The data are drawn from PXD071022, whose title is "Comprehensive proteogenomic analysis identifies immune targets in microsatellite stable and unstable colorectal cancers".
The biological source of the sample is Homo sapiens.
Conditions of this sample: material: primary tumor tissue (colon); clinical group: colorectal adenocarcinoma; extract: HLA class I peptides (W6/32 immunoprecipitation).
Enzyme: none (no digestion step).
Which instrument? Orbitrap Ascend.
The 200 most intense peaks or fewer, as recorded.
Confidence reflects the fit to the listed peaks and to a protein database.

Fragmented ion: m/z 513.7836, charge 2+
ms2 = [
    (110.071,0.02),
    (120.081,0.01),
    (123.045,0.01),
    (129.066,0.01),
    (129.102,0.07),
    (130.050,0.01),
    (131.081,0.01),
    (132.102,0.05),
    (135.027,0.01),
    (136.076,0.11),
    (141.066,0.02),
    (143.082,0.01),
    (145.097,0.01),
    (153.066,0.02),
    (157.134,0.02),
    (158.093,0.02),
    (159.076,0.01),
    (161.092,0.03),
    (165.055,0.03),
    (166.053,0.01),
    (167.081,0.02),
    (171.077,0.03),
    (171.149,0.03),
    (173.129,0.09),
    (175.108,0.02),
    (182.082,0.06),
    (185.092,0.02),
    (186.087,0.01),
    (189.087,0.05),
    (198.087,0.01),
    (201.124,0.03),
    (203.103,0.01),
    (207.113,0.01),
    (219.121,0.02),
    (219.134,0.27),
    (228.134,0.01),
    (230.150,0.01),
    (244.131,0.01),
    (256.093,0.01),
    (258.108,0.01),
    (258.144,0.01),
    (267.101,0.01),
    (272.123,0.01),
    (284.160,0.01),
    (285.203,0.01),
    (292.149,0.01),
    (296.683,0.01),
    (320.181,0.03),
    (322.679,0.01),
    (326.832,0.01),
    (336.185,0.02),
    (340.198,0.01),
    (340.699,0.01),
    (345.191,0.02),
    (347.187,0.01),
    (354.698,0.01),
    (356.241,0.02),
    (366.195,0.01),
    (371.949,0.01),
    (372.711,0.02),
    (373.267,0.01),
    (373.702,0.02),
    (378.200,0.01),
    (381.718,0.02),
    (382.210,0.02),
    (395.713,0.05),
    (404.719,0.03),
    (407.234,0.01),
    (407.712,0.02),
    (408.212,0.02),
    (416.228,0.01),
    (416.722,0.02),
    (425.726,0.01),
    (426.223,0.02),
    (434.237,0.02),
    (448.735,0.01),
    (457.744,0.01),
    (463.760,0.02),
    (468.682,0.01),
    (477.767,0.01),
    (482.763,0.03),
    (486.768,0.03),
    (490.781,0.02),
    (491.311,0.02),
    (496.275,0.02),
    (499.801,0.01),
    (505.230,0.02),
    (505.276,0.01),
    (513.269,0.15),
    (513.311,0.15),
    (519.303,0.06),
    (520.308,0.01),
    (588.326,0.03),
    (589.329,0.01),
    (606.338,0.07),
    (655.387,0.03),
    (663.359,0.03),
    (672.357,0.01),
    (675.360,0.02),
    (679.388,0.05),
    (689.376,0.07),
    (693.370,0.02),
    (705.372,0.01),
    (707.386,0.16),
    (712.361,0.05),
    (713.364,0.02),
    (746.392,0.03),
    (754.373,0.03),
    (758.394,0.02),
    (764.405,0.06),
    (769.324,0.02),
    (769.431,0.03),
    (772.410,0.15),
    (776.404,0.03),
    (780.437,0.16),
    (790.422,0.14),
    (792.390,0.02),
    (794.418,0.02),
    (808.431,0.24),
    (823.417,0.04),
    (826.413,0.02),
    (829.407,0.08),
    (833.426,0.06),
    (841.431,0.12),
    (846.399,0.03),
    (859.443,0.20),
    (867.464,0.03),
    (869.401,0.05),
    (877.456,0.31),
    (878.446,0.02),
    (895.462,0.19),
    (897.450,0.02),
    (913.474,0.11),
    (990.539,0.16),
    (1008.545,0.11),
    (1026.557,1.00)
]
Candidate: RKAYSTTSI (firm, 99%)
Modifications: none
Formula: C44H75N13O15
Calculated mass: 1025.5506 Da
Mass error: +2.0 ppm
Share of listed intensity explained: 49%
Backbone bonds with an ion: 7 of 8
Protein match: NADH dehydrogenase [ubiquinone] 1 alpha subcomplex subunit 11 (NDUFA11, Q86Y39)
Position in protein: 20-28
Precursor neutral mass: 1025.553 Da
Fragment assignments: 132.10 = y(1); 136.08 = imm(Y); 201.12 = y(2)-H2O; 219.13 = y(2); 285.20 = b(2); 320.18 = y(3); 345.19 = b(6)-H2O++; 356.24 = b(3); 395.71 = b(7)-H2O++; 404.72 = b(7)++; 491.31 = a(4); 519.30 = b(4); 520.31 = b(4) M+1; 588.33 = b(5)-H2O; 589.33 = b(5)-H2O M+1; 606.34 = b(5); 679.39 = a(6); 689.38 = b(6)-H2O; 707.39 = b(6); 780.44 = a(7); 790.42 = b(7)-H2O; 808.43 = b(7); 867.46 = a(8); 877.46 = b(8)-H2O; 895.46 = b(8); 1026.56 = precursor